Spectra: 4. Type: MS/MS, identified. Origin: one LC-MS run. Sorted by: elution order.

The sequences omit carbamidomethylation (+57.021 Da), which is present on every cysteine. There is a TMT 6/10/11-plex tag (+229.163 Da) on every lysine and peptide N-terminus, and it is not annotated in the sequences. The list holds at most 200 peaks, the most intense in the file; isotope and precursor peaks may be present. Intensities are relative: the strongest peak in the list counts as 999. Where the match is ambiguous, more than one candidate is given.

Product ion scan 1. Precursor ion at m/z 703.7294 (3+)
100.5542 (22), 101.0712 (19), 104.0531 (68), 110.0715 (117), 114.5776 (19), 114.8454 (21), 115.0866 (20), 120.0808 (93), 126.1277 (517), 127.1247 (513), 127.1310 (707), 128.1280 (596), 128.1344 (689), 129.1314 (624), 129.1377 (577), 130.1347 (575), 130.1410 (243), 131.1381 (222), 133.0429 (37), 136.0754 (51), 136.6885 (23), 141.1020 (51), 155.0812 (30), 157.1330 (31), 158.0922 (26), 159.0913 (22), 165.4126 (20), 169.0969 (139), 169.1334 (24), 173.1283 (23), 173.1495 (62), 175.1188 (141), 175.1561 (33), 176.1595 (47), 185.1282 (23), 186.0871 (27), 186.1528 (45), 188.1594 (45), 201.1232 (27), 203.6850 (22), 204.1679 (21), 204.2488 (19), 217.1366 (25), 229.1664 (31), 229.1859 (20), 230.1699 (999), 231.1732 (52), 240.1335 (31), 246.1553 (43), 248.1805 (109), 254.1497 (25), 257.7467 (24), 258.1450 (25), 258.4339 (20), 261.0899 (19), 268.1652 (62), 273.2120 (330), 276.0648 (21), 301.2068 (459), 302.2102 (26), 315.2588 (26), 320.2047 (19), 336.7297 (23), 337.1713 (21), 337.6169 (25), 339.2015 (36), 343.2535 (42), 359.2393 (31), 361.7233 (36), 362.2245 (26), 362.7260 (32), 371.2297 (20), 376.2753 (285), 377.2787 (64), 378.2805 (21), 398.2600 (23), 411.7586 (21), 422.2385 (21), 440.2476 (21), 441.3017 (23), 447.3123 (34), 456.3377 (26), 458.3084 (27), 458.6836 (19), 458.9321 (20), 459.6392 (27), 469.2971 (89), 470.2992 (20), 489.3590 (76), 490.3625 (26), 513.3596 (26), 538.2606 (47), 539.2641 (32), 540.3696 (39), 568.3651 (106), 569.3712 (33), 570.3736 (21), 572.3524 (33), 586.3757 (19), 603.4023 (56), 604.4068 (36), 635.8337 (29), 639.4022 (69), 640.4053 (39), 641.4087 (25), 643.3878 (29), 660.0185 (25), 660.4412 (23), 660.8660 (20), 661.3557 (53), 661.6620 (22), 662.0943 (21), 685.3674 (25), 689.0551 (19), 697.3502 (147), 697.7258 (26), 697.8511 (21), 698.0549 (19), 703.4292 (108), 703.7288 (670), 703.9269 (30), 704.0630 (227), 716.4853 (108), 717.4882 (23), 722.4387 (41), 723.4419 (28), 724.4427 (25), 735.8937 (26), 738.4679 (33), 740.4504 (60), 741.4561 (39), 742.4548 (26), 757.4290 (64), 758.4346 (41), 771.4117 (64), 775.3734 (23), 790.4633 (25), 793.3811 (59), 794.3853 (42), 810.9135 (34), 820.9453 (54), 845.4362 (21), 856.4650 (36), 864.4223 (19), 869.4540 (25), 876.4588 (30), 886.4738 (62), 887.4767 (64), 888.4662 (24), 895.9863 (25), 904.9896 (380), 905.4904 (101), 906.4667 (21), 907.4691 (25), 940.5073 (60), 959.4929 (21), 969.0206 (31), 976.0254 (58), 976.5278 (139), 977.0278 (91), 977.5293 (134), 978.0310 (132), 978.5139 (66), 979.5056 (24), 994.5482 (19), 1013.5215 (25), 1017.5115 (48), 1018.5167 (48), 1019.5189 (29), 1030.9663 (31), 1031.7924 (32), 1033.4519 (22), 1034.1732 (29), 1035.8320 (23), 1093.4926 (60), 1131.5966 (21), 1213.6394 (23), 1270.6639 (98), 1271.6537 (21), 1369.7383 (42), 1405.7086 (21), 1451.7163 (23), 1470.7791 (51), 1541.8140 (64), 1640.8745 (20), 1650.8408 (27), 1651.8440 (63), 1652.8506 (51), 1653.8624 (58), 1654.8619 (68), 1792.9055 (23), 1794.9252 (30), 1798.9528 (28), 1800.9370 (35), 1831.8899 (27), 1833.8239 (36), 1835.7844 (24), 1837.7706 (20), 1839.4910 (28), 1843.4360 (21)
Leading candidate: APAVATVGSICDLNLK with a sodium ion in place of a proton (+21.982 Da); the site is not settled [fairly confident]
Peak annotations:
mz,ion
126.1277,reporter
127.1247,reporter
127.1310,reporter
128.1280,reporter
128.1344,reporter
129.1314,reporter
129.1377,reporter
130.1347,reporter
130.1410,reporter
131.1381,reporter
133.0429,immonium C(cam)
230.1699,intact tag
231.1732,intact tag isotope
240.1335,internal TVG-H2O
258.1450,internal TVG
268.1652,internal PAV
273.2120,a1
301.2068,b1
302.2102,b1 isotope
339.2015,internal PAVA
371.2297,internal VATV
376.2753,y1
377.2787,y1 isotope
378.2805,y1 2nd isotope
398.2600,b2
440.2476,internal PAVAT
441.3017,a3
469.2971,b3
470.2992,b3 isotope
489.3590,y2
490.3625,y2 isotope
540.3696,a4
568.3651,b4
569.3712,b4 isotope
570.3736,b4 2nd isotope
586.3757,y3-NH3
603.4023,y3
604.4068,y3 isotope
635.8337,y9²⁺
639.4022,b5
640.4053,b5 isotope
641.4087,b5 2nd isotope
685.3674,y10²⁺
697.7258,prec-H2O³⁺
698.0549,prec-H2O³⁺ isotope
703.7288,prec³⁺
704.0630,prec³⁺ isotope
716.4853,y4
717.4882,y4 isotope
722.4387,b6-H2O
723.4419,b6-H2O isotope
724.4427,b6-H2O 2nd isotope
735.8937,y11²⁺
740.4504,b6
741.4561,b6 isotope
742.4548,b6 2nd isotope
771.4117,y12²⁺
820.9453,y13²⁺
856.4650,y14²⁺
895.9863,y15-H2O²⁺
904.9896,y15²⁺
905.4904,y15²⁺ isotope
1013.5215,y6
1213.6394,y8
1270.6639,y9
1369.7383,y10
1470.7791,y11
1541.8140,y12
1640.8745,y13

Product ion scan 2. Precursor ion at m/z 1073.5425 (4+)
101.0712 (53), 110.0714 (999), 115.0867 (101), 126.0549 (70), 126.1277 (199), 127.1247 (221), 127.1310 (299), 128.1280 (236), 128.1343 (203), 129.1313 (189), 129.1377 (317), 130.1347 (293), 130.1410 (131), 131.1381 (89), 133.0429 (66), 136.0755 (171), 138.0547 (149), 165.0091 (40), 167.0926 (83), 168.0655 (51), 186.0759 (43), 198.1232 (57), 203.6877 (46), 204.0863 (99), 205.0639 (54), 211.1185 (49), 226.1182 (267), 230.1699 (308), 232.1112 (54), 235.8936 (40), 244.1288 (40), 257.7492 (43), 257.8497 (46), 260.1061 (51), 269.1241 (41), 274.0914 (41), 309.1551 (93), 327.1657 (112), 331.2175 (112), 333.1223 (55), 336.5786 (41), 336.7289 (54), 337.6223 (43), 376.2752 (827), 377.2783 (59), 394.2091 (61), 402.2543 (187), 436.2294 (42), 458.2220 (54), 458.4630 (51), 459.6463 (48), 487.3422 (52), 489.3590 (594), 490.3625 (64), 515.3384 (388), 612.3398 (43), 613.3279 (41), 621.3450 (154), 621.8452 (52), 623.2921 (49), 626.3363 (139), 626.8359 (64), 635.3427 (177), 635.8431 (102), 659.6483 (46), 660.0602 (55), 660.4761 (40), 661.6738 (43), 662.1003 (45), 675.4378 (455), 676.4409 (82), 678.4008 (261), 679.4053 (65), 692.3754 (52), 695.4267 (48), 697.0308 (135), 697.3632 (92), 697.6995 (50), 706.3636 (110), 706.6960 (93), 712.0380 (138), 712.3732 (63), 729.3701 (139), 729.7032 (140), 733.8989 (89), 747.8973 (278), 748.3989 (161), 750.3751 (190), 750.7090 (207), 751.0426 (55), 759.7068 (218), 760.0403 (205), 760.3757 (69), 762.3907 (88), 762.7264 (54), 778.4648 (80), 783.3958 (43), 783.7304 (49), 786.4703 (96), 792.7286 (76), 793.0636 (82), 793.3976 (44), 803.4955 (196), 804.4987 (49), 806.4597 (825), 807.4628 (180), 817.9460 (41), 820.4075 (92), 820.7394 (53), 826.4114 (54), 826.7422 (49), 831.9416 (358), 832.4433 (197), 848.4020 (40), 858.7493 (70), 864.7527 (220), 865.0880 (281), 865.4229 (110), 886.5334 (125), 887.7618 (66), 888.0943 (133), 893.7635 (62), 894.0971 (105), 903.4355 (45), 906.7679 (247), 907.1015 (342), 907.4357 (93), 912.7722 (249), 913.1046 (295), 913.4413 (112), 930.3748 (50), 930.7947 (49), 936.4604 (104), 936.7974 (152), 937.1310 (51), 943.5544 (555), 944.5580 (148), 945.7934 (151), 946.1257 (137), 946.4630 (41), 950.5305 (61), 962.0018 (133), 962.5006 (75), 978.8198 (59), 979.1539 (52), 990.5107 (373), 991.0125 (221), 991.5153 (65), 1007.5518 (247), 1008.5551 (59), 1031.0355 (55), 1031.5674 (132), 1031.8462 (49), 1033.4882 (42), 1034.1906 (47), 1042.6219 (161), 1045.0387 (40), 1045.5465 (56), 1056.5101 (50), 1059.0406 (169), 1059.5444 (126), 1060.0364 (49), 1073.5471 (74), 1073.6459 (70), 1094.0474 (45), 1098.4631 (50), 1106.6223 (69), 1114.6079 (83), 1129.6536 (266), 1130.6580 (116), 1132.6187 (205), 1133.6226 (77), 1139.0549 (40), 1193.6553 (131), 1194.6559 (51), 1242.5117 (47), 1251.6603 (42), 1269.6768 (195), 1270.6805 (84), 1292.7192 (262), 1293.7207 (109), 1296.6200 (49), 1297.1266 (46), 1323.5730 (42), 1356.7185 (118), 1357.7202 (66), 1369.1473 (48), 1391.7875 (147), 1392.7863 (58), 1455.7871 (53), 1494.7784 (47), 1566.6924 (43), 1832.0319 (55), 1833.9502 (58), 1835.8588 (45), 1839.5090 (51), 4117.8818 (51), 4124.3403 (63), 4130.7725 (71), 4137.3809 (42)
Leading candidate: TAIYQPQTHPQPAPYGHCVTDSGVVYSVGM[+15.9949]QWLK as its M+1 isotope [confident]
Peak annotations:
mz,ion
101.0712,immonium Q
110.0714,immonium H
126.1277,reporter
127.1247,reporter
127.1310,reporter
128.1280,reporter
128.1343,reporter
129.1313,reporter
129.1377,reporter
130.1347,reporter
130.1410,reporter
131.1381,reporter
133.0429,immonium C(cam)
136.0755,immonium Y
198.1232,internal QP-CO
205.0639,internal GM[+15.9949]
226.1182,internal QP
230.1699,intact tag
232.1112,internal CV-CO
244.1288,internal SGV
260.1061,internal CV
309.1551,internal PQT-H2O
327.1657,internal PQT
331.2175,b1
333.1223,internal GM[+15.9949]Q
376.2752,y1
377.2783,y1 isotope
394.2091,internal PQPA
402.2543,b2
487.3422,a3
489.3590,y2
490.3625,y2 isotope
515.3384,b3
623.2921,internal PAPYGH
626.3363,b9-H2O²⁺
626.8359,b9-H2O²⁺ isotope
635.3427,b9²⁺
635.8431,b9²⁺ isotope
675.4378,y3
676.4409,y3 isotope
678.4008,b4
679.4053,b4 isotope
706.3636,b17³⁺
706.6960,b17³⁺ isotope
747.8973,b11²⁺
748.3989,b11²⁺ isotope
759.7068,b18³⁺
760.0403,b18³⁺ isotope
760.3757,b18³⁺ 2nd isotope
778.4648,a5
786.4703,y4-NH3
792.7286,b19³⁺
793.0636,b19³⁺ isotope
793.3976,b19³⁺ 2nd isotope
803.4955,y4
804.4987,y4 isotope
806.4597,b5
807.4628,b5 isotope
826.4114,b20³⁺
826.7422,b20³⁺ isotope
831.9416,b13²⁺
832.4433,b13²⁺ isotope
864.7527,b21³⁺
865.0880,b21³⁺ isotope
865.4229,b21³⁺ 2nd isotope
886.5334,y5-CH4SO
893.7635,b22³⁺
894.0971,b22³⁺ isotope
912.7722,b23³⁺
913.1046,b23³⁺ isotope
913.4413,b23³⁺ 2nd isotope
943.5544,y6-CH4SO
944.5580,y6-CH4SO isotope
945.7934,b24³⁺
946.1257,b24³⁺ isotope
946.4630,b24³⁺ 2nd isotope
950.5305,y5
962.0018,b15²⁺
962.5006,b15²⁺ isotope
978.8198,b25³⁺
979.1539,b25³⁺ isotope
990.5107,b16²⁺
991.0125,b16²⁺ isotope
991.5153,b16²⁺ 2nd isotope
1007.5518,y6
1008.5551,y6 isotope
1031.5674,b7
1042.6219,y7-CH4SO
1059.0406,b17²⁺
1059.5444,b17²⁺ isotope
1106.6223,y7
1114.6079,b8-H2O
1129.6536,y8-CH4SO
1130.6580,y8-CH4SO isotope
1132.6187,b8
1133.6226,b8 isotope
1139.0549,b18²⁺
1193.6553,y8
1194.6559,y8 isotope
1251.6603,b9-H2O
1269.6768,b9
1270.6805,b9 isotope
1292.7192,y9-CH4SO
1293.7207,y9-CH4SO isotope
1296.6200,b21²⁺
1297.1266,b21²⁺ isotope
1356.7185,y9
1357.7202,y9 isotope
1391.7875,y10-CH4SO
1392.7863,y10-CH4SO isotope
1455.7871,y10
1494.7784,b11

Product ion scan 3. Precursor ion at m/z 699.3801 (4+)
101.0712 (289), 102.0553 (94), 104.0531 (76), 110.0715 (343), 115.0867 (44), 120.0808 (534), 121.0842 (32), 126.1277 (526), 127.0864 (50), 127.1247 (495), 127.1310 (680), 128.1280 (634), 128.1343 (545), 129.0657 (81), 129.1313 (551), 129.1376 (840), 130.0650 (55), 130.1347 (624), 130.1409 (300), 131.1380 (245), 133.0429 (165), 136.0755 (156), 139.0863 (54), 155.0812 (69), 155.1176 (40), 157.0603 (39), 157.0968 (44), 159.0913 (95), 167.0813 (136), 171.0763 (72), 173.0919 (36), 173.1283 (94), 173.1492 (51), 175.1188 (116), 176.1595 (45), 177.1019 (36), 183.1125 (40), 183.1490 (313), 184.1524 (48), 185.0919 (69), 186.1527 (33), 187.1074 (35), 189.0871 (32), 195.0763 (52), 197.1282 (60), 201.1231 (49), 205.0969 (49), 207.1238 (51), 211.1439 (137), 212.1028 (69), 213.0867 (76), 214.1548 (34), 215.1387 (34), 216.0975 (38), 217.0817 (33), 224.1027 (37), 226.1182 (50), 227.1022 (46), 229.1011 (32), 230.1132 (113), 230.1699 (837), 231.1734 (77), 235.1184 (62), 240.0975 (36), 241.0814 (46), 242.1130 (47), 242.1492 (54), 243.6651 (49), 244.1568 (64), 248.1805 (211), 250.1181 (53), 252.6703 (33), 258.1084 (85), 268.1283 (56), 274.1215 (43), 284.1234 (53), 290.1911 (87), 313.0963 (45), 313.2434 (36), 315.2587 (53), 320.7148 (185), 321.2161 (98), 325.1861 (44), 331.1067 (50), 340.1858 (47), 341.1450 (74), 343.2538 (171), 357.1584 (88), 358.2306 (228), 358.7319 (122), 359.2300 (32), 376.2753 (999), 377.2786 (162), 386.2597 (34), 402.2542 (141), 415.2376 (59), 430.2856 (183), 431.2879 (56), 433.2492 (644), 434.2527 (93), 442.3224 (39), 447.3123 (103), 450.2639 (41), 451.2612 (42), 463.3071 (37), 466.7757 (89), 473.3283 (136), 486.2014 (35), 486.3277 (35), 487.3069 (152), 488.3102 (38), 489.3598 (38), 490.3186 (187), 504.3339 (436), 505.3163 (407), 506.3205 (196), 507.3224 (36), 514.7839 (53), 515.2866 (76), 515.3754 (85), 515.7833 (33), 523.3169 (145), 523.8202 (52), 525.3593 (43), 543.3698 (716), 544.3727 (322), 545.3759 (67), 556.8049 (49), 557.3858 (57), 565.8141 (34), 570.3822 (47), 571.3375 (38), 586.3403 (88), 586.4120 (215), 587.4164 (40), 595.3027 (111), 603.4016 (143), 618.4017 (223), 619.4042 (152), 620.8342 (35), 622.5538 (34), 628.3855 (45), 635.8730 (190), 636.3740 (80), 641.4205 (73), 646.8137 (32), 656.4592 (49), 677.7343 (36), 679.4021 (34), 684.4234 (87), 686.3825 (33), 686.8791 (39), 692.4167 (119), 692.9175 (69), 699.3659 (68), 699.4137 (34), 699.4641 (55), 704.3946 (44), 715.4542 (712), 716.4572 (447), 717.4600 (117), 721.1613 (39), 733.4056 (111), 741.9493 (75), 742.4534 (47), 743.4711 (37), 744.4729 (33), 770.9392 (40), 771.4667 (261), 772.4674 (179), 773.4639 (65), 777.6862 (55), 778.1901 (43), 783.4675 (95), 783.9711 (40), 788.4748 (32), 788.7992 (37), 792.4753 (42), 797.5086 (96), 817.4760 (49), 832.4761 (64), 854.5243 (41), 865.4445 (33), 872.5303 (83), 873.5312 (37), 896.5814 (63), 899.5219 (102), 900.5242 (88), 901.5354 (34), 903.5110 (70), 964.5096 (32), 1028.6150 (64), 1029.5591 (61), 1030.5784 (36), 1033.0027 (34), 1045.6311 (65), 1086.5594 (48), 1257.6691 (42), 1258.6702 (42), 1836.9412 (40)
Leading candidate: LSLPMQETQLCSTASSLPLEK as its M+3 isotope [fairly confident]
Peak annotations:
mz,ion
101.0712,immonium Q
102.0553,immonium E
104.0531,immonium M
126.1277,reporter
127.1247,reporter
127.1310,reporter
128.1280,reporter
128.1343,reporter
129.1313,reporter
129.1376,reporter
130.1347,reporter
130.1409,reporter
131.1380,reporter
133.0429,immonium C(cam)
230.1699,intact tag
231.1734,intact tag isotope
244.1568,y2-H2O²⁺
315.2587,a1
340.1858,internal PLE
343.2538,b1
357.1584,internal PMQ
358.2306,y4²⁺
358.7319,y4²⁺ isotope
359.2300,y4²⁺ 2nd isotope
376.2753,y1
377.2786,y1 isotope
430.2856,b2
431.2879,b2 isotope
486.2014,internal PMQE
487.3069,y2-H2O
488.3102,y2-H2O isotope
505.3163,y2
506.3205,y2 isotope
507.3224,y2 2nd isotope
515.3754,a3
525.3593,b3-H2O
543.3698,b3
544.3727,b3 isotope
545.3759,b3 2nd isotope
618.4017,y3
619.4042,y3 isotope
715.4542,y4
716.4572,y4 isotope
717.4600,y4 2nd isotope
743.4711,a5
744.4729,a5 isotope
771.4667,b5
772.4674,b5 isotope
773.4639,b5 2nd isotope
899.5219,b6
900.5242,b6 isotope
901.5354,b6 2nd isotope
1257.6691,b9
1258.6702,b9 isotope

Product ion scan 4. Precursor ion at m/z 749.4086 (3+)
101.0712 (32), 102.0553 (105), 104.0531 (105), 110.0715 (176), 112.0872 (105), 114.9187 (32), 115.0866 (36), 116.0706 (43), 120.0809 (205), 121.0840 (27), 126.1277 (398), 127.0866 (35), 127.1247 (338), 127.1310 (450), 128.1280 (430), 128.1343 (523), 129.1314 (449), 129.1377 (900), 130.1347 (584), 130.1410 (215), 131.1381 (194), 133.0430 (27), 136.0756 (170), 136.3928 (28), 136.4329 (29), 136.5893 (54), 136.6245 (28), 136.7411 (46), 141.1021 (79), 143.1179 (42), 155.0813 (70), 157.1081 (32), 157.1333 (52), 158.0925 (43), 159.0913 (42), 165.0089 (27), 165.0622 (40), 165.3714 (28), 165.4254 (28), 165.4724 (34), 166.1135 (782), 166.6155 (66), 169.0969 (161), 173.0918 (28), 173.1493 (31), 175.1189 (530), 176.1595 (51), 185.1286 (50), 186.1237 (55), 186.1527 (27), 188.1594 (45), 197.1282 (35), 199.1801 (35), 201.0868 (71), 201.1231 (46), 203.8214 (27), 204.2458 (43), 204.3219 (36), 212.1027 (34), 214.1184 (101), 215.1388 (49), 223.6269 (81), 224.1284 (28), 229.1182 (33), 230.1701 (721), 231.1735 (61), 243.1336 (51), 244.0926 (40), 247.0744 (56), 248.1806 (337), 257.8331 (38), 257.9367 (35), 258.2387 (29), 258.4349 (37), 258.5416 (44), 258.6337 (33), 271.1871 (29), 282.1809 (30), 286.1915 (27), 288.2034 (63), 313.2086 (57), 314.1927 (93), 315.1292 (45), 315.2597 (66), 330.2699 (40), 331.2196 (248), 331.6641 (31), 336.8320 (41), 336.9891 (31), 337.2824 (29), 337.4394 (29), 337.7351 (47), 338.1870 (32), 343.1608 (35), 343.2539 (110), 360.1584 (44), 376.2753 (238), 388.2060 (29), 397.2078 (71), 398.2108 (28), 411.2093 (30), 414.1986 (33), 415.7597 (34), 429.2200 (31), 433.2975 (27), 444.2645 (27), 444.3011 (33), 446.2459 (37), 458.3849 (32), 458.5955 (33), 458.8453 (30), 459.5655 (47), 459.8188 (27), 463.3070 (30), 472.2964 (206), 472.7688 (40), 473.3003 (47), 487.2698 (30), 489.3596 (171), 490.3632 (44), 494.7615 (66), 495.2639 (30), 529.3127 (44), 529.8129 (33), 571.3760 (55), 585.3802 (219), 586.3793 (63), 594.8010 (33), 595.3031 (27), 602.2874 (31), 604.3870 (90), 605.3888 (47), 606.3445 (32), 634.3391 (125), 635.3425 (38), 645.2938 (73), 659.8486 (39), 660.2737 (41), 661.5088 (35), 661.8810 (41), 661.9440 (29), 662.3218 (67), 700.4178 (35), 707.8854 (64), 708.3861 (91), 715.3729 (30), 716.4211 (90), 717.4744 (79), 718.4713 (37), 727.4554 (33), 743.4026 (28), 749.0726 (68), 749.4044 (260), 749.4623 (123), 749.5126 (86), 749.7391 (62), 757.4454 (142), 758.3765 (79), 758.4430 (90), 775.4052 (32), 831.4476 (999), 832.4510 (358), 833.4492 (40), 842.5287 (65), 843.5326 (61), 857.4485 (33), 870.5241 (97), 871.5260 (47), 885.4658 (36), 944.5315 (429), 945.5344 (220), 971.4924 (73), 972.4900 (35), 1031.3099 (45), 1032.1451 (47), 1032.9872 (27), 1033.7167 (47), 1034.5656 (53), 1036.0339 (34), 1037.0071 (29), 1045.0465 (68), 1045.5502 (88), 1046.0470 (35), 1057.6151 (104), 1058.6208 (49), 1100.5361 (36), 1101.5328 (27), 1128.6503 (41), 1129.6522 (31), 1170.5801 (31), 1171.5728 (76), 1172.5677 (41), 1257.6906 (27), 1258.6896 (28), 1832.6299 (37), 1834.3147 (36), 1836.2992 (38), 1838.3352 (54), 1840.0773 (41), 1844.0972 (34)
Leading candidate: LELMDIIAENVLSEDRR as its M+1 isotope [confident]
Peak annotations:
mz,ion
102.0553,immonium E
104.0531,immonium M
112.0872,immonium R-NH3
126.1277,reporter
127.1247,reporter
127.1310,reporter
128.1280,reporter
128.1343,reporter
129.1314,reporter
129.1377,reporter
130.1347,reporter
130.1410,reporter
131.1381,reporter
157.1081,y1-H2O
157.1333,internal IA-CO
158.0925,y1-NH3
166.1135,y2²⁺
166.6155,y2²⁺ isotope
173.0918,internal AE-CO
175.1189,y1
185.1286,internal IA
186.1237,internal NV-CO
201.0868,internal AE
201.1231,internal LS
214.1184,internal NV
215.1388,internal EL-CO
223.6269,y3²⁺
224.1284,y3²⁺ isotope
229.1182,internal DI
230.1701,intact tag
231.1735,intact tag isotope
243.1336,internal EL
244.0926,internal EN
247.0744,internal MD
313.2086,y2-H2O
314.1927,y2-NH3
315.1292,internal AEN
315.2597,a1
331.2196,y2
331.6641,y5²⁺
343.1608,internal ENV
343.2539,b1
360.1584,internal LMD
388.2060,y6²⁺
414.1986,internal AENV
429.2200,y3-NH3
444.3011,a2
446.2459,y3
472.2964,b2
473.3003,b2 isotope
494.7615,y8²⁺
495.2639,y8²⁺ isotope
585.3802,b3
586.3793,b3 isotope
594.8010,y10²⁺
595.3031,y10²⁺ isotope
645.2938,y5-NH3
662.3218,y5
707.8854,y12²⁺
708.3861,y12²⁺ isotope
716.4211,b4
743.4026,prec-NH3³⁺
749.0726,prec³⁺
749.4044,prec³⁺ isotope
749.7391,prec³⁺ 2nd isotope
758.3765,y6-NH3
775.4052,y6
831.4476,b5
832.4510,b5 isotope
833.4492,b5 2nd isotope
857.4485,y7-NH3
944.5315,b6
945.5344,b6 isotope
971.4924,y8-NH3
972.4900,y8-NH3 isotope
1057.6151,b7
1058.6208,b7 isotope
1100.5361,y9-NH3
1101.5328,y9-NH3 isotope
1128.6503,b8
1129.6522,b8 isotope
1170.5801,y10-H2O
1171.5728,y10-NH3
1172.5677,y10-NH3 isotope
1257.6906,b9
1258.6896,b9 isotope

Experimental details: The specimen is from Mus musculus. Sample conditions: material: primary lung fibroblasts; tmt channels: control, hypoosmotic, hyperosmotic, low temperature, high temperature (duplicates) mixed in one run. Proteins were proteolysed with trypsin. MS2 spectra: HCD, acquired on Q Exactive.